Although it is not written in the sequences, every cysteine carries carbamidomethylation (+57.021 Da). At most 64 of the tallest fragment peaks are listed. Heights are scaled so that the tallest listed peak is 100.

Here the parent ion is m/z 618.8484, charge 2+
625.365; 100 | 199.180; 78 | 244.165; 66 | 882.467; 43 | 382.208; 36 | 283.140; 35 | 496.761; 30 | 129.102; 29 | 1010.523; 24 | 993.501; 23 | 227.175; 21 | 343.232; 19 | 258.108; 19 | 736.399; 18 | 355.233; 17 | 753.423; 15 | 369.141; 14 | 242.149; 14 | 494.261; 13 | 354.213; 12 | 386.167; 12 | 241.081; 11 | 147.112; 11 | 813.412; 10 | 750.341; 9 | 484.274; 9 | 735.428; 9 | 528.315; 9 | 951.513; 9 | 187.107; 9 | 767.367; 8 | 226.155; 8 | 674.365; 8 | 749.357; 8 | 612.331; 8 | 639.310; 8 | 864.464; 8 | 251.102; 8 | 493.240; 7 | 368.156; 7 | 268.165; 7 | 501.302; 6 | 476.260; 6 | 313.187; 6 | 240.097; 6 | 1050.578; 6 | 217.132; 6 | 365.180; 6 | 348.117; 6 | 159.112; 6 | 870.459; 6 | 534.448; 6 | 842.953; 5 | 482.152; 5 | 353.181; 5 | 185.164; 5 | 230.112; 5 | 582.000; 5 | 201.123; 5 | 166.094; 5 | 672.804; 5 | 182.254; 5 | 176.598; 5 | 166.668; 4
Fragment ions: 147.11: y1; 244.17: y2; 343.23: y3; 528.32: y5; 625.37: y6; 313.19: y6++; 753.42: y7; 882.47: y8; 1010.52: y9; 227.18: b2; 355.23: b3; 484.27: b4; 612.33: b5; 129.10: y1-H2O; 226.16: y2-H2O; 736.40: y7-NH3; 993.50: y9-NH3; 496.76: y9-H2O++; 199.18: a2; 230.11: int(QE-CO); 240.10: int(QE-H2O); 242.15: int(LQ); 258.11: int(QE); 283.14: int(QPG); 368.16: int(QEQ-H2O); 382.21: int(PGQV); 386.17: int(QEQ)
Plausible peptides: {"LLQEQPGQVPK": 0.99}
Modified residues: none
Calculated mass: 1235.6874 Da
Precursor error: -4.2 ppm
Explained intensity: 71%
From protein: Two component transcriptional regulator, LytTR family (Fjoh_4134, A5FCC1)

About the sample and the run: Material from Flavobacterium johnsoniae UW101 was analysed. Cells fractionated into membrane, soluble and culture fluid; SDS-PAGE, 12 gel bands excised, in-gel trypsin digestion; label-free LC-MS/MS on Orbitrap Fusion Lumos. The sample: strain: UW101; extract: SDS-PAGE gel bands, trypsin digest. Enzyme: trypsin. For these measurements the instrument was Orbitrap Fusion Lumos.